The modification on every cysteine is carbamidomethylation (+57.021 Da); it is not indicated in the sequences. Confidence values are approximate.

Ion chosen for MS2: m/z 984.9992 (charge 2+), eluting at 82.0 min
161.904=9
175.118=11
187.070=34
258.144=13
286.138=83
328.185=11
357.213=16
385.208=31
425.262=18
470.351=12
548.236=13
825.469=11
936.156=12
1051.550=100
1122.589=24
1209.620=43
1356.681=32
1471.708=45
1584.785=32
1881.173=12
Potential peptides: {"GEVVIDFSAPEASLEHLR": "99%"}
Modified residues: none
Share of listed intensity explained: 90%
Observed mass: 1967.984 Da
Stretches of unproven order: G1-E2, P10-E11, A12-E15, H16-L17
Assigned peaks: 175.118: y1, 187.070: b2, 258.144: a3, 286.138: b3, 328.185: internal-EVV, 357.213: a4, 385.208: b4, 425.262: y3, 825.469: y7, 1051.550: y9, 1122.589: y10, 1209.620: y11, 1356.681: y12, 1471.708: y13, 1584.785: y14

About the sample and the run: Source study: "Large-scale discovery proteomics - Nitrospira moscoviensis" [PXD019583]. Sampled organism(s): Nitrospira moscoviensis. The sample: run type: fraction series; strain: M-1; genome: NZ_CP011801.1; material: cells; medium: NOB mineral salts medium with nitrite; setting: membrane bioreactor, steady state; extract: soluble protein fraction, high pH reversed-phase fractionated; fraction: high pH fraction 8. The protease used was trypsin. Which instrument? Q Exactive.